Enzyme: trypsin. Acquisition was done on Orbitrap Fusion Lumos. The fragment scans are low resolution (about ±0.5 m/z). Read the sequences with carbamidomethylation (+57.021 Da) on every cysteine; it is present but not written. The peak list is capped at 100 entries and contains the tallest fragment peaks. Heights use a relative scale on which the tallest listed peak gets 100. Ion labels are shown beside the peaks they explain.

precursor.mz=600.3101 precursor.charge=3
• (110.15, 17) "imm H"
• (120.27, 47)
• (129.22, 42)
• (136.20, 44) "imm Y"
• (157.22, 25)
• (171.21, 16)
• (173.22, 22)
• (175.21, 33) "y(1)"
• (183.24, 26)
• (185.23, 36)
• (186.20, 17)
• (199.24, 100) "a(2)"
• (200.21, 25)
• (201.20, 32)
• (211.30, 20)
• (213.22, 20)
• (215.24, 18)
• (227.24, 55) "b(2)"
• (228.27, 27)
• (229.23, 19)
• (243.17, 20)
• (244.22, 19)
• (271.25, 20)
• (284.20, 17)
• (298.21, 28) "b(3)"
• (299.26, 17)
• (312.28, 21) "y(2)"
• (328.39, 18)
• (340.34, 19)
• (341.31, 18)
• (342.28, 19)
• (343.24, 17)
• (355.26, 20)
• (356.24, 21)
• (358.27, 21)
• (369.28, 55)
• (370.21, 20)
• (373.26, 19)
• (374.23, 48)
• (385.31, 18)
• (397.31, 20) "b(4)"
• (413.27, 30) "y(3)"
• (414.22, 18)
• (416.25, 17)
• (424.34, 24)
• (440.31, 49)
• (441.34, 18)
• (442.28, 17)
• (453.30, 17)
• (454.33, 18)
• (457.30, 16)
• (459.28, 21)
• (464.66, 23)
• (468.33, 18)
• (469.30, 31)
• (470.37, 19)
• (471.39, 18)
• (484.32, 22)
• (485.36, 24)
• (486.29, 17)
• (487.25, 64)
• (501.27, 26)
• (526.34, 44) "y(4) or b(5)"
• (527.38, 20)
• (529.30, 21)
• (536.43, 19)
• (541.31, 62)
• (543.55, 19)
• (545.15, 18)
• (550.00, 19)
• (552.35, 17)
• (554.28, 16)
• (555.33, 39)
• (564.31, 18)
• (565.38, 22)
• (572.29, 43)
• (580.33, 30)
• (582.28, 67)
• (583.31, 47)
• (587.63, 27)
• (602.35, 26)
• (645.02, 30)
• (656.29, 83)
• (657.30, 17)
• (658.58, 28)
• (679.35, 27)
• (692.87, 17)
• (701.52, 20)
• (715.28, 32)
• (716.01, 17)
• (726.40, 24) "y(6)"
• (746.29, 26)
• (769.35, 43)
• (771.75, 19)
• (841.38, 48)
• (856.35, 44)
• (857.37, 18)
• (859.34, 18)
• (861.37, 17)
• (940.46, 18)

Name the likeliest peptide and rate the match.
PEAVEYGLVDSILTHR (prob. 90%)

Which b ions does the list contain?
b2, b3 and b4.

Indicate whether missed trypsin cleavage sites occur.
Zero missed sites.